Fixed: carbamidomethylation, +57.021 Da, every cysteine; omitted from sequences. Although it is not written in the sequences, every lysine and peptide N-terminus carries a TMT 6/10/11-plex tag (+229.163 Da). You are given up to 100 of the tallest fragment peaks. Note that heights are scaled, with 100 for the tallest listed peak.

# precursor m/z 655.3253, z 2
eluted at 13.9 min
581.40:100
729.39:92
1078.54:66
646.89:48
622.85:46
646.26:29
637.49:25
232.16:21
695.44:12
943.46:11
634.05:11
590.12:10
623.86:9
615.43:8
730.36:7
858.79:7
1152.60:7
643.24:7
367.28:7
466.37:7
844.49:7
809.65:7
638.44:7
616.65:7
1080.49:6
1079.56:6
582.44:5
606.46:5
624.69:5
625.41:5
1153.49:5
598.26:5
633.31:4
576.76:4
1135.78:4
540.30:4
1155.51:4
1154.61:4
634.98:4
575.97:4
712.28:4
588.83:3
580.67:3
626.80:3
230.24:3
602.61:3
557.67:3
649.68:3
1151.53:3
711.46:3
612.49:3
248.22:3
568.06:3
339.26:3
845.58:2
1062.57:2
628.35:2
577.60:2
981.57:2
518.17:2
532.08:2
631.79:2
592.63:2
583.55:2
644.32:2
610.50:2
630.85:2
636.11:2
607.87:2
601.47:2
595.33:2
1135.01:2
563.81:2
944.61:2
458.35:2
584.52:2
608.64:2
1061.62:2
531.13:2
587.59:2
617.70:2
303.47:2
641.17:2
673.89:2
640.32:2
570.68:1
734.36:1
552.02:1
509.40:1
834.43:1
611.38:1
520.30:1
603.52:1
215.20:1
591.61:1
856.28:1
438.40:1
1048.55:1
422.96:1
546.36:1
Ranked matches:
1. HVDNPNGDGR [near certain]
Molecular formula: C50[13C]4H85N18[15N]O19
Precursor error: -1.0 ppm
Matched intensity: 51%
Bond coverage: 5 of 9
Measured neutral mass: 1308.636 Da
Stretches of unproven order: P5-D8, G9-R10
Matched peaks:
581.40 → b3+
729.39 → y7+
1078.54 → b8+
646.26 → parent-H2O++
232.16 → y2+
695.44 → b4+
943.46 → y9+
615.43 → y6+
730.36 → y7+ isotope
367.28 → b1+
466.37 → b2+
844.49 → y8+
1079.56 → b8+ isotope
582.44 → b3+ isotope
711.46 → y7-H2O+
339.26 → a1+
845.58 → y8+ isotope
944.61 → y9+ isotope

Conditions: The sample is from Homo sapiens. Digestion: trypsin. Tandem mass spectra were obtained on Orbitrap Fusion Lumos by means of CID fragmentation. The fragment scans are low resolution (about ±0.5 m/z).